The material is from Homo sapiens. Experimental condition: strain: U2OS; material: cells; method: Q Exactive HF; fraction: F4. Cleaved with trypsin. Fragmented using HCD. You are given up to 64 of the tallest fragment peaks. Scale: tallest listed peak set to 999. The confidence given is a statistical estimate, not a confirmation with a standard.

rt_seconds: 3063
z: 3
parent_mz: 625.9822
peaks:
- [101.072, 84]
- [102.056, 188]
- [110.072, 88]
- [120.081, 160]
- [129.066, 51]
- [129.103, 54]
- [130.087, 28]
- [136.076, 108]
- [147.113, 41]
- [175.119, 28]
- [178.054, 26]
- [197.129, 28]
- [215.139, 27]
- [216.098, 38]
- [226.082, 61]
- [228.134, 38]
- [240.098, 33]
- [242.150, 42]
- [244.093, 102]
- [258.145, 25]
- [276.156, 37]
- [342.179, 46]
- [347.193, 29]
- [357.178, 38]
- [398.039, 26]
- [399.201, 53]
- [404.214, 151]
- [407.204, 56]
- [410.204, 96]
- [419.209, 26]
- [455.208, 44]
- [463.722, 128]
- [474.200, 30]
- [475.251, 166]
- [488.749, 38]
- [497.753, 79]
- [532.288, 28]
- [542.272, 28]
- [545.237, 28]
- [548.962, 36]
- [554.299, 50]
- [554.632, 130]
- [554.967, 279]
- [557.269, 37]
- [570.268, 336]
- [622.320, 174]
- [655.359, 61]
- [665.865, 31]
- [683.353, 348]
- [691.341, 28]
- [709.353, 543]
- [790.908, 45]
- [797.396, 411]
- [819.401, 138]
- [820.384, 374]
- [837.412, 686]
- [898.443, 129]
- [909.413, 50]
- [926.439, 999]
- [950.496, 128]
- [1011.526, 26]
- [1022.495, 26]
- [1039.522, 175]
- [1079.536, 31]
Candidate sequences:
1. RSYYLNEIQSFAGAEK: 0.99
PTMs: none
Precursor mass error: +4.5 ppm
Matched intensity: 86%
From protein: Speriolin-like protein (SPATC1L, Q9H0A9)
Protein positions: 176-191
Species: Homo sapiens
Observed mass: 1874.925 Da
Order not shown by the fragments: R1-Y3
Fragment matches:
  101.072 imm(Q)
  102.056 imm(E)
  120.081 imm(F)
  129.066 int(AG)
  129.103 y1-H2O
  130.087 y1-NH3
  136.076 imm(Y)
  147.113 y1
  216.098 int(QS)
  226.082 int(NE-H2O)
  228.134 int(LN)
  242.150 int(IQ)
  244.093 int(NE)
  258.145 y2-H2O
  276.156 y2
  342.179 b5^2
  347.193 y3
  357.178 int(LNE)
  399.201 b6^2
  404.214 y4
  407.204 b3
  410.204 y8-H2O^2
  419.209 y8^2
  455.208 b7-NH3^2
  463.722 b7^2
  475.251 y5
  542.272 a4
  570.268 b4
  622.320 y6
  655.359 a5
  683.353 b5
  691.341 y7-H2O
  709.353 y7
  797.396 b6
  819.401 y8-H2O
  820.384 y8-NH3
  837.412 y8
  898.443 a7
  909.413 b7-NH3
  926.439 b7
  950.496 y9
  1011.526 a8
  1022.495 b8-NH3
  1039.522 b8
  1079.536 y10